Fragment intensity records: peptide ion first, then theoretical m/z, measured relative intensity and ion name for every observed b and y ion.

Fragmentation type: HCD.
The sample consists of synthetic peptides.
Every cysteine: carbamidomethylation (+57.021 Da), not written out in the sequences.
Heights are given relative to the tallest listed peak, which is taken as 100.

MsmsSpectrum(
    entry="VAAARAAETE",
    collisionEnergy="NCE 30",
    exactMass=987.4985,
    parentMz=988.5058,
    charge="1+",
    peak_list=[(740.405,100,"b8"),(469.288,59,"b5"),(841.453,30,"b9"),(242.150,17,"b3"),(313.187,15,"b4"),(540.325,11,"b6"),(676.326,9,"y6"),(611.362,8,"b7"),(249.108,7,"y2"),(171.113,6,"b2"),(747.363,6,"y7")]
)

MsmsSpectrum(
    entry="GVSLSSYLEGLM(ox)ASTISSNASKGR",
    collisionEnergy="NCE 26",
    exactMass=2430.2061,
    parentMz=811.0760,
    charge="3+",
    peak_list=[(1038.007,100,"y20^2+"),(994.491,67,"y19^2+"),(869.444,56,"y17^2+"),(812.902,47,"y16^2+"),(950.975,44,"y18^2+"),(748.380,38,"y15^2+"),(1138.065,31,"y22^2+"),(1094.549,17,"y21^2+"),(244.129,15,"b3"),(157.097,10,"b2"),(663.328,10,"y13^2+"),(719.870,9,"y14^2+"),(806.411,9,"y8"),(444.245,6,"b5"),(919.496,6,"y9"),(1178.612,5,"y12"),(694.341,3,"b7"),(1106.573,3,"b11"),(1107.575,3,"y11"),(175.119,2,"y1"),(357.213,2,"b4"),(589.810,2,"y12^2+"),(719.379,2,"y7"),(1325.648,2,"y13")]
)

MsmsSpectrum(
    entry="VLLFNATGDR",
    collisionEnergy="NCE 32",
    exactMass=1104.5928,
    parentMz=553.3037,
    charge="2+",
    peak_list=[(213.160,100,"b2"),(780.363,99,"y7"),(893.448,96,"y8"),(633.295,73,"y6"),(519.252,25,"y5"),(448.215,22,"y4"),(326.244,20,"b3"),(175.119,14,"y1"),(1006.532,10,"y9"),(347.167,9,"y3"),(447.227,4,"y8^2+"),(390.685,3,"y7^2+"),(503.769,1,"y9^2+")]
)

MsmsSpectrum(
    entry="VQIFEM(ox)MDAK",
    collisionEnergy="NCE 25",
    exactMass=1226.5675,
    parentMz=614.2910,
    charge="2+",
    peak_list=[(1000.448,100,"y8"),(228.134,96,"b2"),(887.364,61,"y7"),(341.218,19,"b3"),(740.295,14,"y6"),(564.757,9,"y9^2+"),(611.253,7,"y5"),(218.150,6,"y2"),(500.728,6,"y8^2+"),(147.113,4,"y1"),(333.177,3,"y3"),(444.186,3,"y7^2+"),(1128.506,3,"y9"),(464.217,2,"y4"),(488.287,2,"b4"),(1010.432,2,"b8")]
)

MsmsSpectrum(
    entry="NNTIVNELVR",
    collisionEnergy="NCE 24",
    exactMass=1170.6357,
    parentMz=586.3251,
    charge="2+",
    peak_list=[(729.425,100,"y6"),(842.509,54,"y7"),(943.557,47,"y8"),(229.093,45,"b2"),(630.357,36,"y5"),(330.141,23,"b3"),(175.119,8,"y1"),(443.225,8,"b4"),(274.187,6,"y2"),(516.314,6,"y4"),(387.271,5,"y3"),(542.293,4,"b5"),(472.282,2,"y8^2+"),(529.304,2,"y9^2+")]
)

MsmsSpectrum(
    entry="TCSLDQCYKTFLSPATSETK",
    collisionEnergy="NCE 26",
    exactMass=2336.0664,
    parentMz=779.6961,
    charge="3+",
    peak_list=[(1038.501,100,"y18^2+"),(733.373,46,"y7"),(820.405,45,"y8"),(262.086,43,"b2"),(933.489,28,"y9"),(938.443,22,"y16^2+"),(994.985,18,"y17^2+"),(367.190,17,"y7^2+"),(1181.605,12,"y11"),(1080.557,11,"y10"),(349.118,10,"b3"),(629.266,9,"b10^2+"),(816.901,9,"y14^2+"),(880.930,9,"y15^2+"),(410.706,8,"y8^2+"),(248.160,7,"y2"),(759.342,7,"b12^2+"),(565.283,6,"y5"),(636.320,6,"y6"),(655.354,5,"y12^2+"),(802.858,5,"b13^2+"),(147.113,3,"y1"),(464.235,3,"y4"),(577.229,3,"b5"),(462.202,2,"b4"),(702.800,2,"b11^2+"),(1028.381,2,"b8"),(1156.476,2,"b9")]
)

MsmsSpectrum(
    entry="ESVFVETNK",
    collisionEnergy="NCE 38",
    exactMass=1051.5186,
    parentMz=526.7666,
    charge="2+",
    peak_list=[(362.203,100,"y3"),(491.246,100,"y4"),(590.314,96,"y5"),(737.383,95,"y6"),(261.156,75,"y2"),(147.113,49,"y1"),(217.082,39,"b2"),(836.451,15,"y7"),(316.150,7,"b3")]
)

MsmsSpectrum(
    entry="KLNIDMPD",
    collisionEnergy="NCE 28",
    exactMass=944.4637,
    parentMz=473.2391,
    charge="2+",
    peak_list=[(231.098,100,"y2"),(715.381,53,"b6"),(584.340,15,"b5"),(469.313,5,"b4"),(362.138,4,"y3"),(134.045,2,"y1"),(292.674,1,"b5^2+"),(356.229,1,"b3")]
)

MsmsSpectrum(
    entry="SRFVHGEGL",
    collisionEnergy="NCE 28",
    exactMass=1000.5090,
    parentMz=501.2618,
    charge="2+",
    peak_list=[(407.204,100,"b7^2+"),(435.714,66,"b8^2+"),(627.336,55,"b5"),(342.682,30,"b6^2+"),(490.277,29,"b4"),(314.172,23,"b5^2+"),(189.123,21,"y2"),(512.246,20,"y5"),(684.358,11,"b6"),(375.187,8,"y4"),(813.400,6,"b7"),(132.102,5,"y1"),(244.140,3,"b2"),(391.209,3,"b3"),(758.383,3,"y7"),(870.422,3,"b8"),(318.166,2,"y3"),(611.315,2,"y6")]
)

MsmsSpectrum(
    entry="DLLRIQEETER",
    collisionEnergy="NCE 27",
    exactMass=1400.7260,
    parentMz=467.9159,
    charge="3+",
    peak_list=[(587.315,100,"y9^2+"),(530.773,14,"y8^2+"),(229.118,8,"b2"),(405.209,7,"y3"),(663.294,7,"y5"),(534.252,5,"y4"),(175.119,4,"y1"),(498.303,3,"b4"),(611.388,2,"b5"),(739.446,2,"b6"),(791.353,2,"y6"),(904.437,2,"y7"),(868.489,1,"b7")]
)

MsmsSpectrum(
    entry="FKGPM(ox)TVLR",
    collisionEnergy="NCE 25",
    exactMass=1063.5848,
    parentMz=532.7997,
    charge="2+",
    peak_list=[(789.429,100,"y7"),(276.171,42,"b2"),(459.266,26,"y8^2+"),(732.407,11,"y6"),(395.218,6,"y7^2+"),(175.119,4,"y1"),(333.192,4,"b3"),(288.203,3,"y2"),(366.707,2,"y6^2+"),(488.319,2,"y4"),(890.480,2,"b8")]
)

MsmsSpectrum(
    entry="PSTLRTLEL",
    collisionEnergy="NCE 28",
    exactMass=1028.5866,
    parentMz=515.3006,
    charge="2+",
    peak_list=[(932.541,100,"y8"),(449.753,92,"b8^2+"),(845.509,69,"y7"),(898.499,59,"b8"),(132.102,33,"y1"),(769.457,29,"b7"),(185.092,24,"b2"),(744.461,18,"y6"),(631.377,12,"y5"),(385.232,10,"b7^2+"),(261.145,6,"y2"),(555.325,6,"b5"),(656.373,6,"b6"),(286.140,4,"b3"),(328.690,2,"b6^2+")]
)